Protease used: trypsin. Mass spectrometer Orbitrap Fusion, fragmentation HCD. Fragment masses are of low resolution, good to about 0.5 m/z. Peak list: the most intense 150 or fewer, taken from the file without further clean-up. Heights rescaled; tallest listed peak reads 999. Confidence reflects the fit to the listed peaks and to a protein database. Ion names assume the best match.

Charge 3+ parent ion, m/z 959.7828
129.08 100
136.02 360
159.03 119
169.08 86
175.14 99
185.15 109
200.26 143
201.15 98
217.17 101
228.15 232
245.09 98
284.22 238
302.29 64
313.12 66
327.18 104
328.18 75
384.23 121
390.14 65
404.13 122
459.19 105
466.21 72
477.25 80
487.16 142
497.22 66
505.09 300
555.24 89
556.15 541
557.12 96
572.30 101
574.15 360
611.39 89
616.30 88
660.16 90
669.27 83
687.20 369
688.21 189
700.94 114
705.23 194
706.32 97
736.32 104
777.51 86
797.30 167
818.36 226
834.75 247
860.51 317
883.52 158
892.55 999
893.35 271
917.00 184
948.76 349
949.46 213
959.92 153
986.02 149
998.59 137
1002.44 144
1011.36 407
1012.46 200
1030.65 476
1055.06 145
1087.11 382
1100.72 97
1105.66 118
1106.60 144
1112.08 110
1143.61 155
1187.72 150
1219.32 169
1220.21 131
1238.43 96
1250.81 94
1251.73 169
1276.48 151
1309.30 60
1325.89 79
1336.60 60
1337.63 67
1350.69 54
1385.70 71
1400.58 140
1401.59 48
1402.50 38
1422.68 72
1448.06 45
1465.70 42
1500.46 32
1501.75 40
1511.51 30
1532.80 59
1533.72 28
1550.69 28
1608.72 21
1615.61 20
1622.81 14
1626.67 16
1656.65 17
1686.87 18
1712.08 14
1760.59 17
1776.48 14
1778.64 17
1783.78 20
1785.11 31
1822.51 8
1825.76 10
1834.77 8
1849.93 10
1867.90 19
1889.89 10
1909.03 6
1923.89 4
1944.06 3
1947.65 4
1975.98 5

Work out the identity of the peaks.
892.55 (y14(2+)), 1030.65 (y16(2+)), 1087.11 (y17(2+)), 687.20 (b6-18 or y16(3+)), 136.02 (imm Y), 574.15 (b5-18), 948.76 (y15(2+)), 505.09 (b4), 284.22 (y2), 818.36 (b7), 705.23 (b6), 883.52 (y14-18(2+)), 1143.61 (y18(2+)), 1002.44 (y7), 200.26 (y3(2+)), 487.16 (b4-18), 1400.58 (y10), 404.13 (b3), 159.03 (imm W), 700.94 (y10(2+)), 736.32 (y11(2+)), 129.08 (y1-18), 706.32 (b6 13C), 555.24 (y4), 669.27 (y5), 477.25 (a4), 1401.59 (y10 13C), 1783.78 (y14)

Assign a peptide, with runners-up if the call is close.
[Gln->pyro-Glu]-QEYTSLLYIPSQAPWDM[Oxidation]WNRDHK (confident, 99%)

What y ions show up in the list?
y2, y3, y4, y5, y7, y10, y11, y14, y15, y16, y17 and y18.